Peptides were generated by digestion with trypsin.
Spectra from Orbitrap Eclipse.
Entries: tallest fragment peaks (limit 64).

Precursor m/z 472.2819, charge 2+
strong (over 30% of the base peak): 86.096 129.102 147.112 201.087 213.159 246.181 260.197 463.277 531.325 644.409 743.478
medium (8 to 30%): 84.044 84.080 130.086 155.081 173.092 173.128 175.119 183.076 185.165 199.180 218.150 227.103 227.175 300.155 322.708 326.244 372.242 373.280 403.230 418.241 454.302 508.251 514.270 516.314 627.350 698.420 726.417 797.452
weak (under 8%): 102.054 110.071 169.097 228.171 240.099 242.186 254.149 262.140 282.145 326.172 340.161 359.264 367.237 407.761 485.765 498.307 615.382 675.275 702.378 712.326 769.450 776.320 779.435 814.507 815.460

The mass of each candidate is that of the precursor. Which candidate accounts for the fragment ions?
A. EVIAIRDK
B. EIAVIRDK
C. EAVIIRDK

C fits best. Counting the matched b and y ions gives 7 for A, 7 for B and 13 for C.

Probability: 0.99
Annotation: Imm-E-H2O = 84.044; Imm-K-NH3 = 84.080; Imm-L/I = 86.096; a1+ = 102.054; y1-H2O+ = 129.102; y1-NH3+ = 130.086; y1+ = 147.112; a2+ = 173.092; b2-H2O+ = 183.076; internal-VI-CO = 185.165; internal-II-CO = 199.180; b2+ = 201.087; internal-VI = 213.159; internal-II = 227.175; y2+ = 262.140; b3-H2O+ = 282.145; b3+ = 300.155; y5++ = 322.708; internal-VII = 326.244; y6++ = 372.242; y7++ = 407.761; y3+ = 418.241; precursor-H2O++ = 463.277; y4+ = 531.325; y5+ = 644.409; y6+ = 743.478; b7-H2O+ = 779.435; b7+ = 797.452; y7+ = 814.507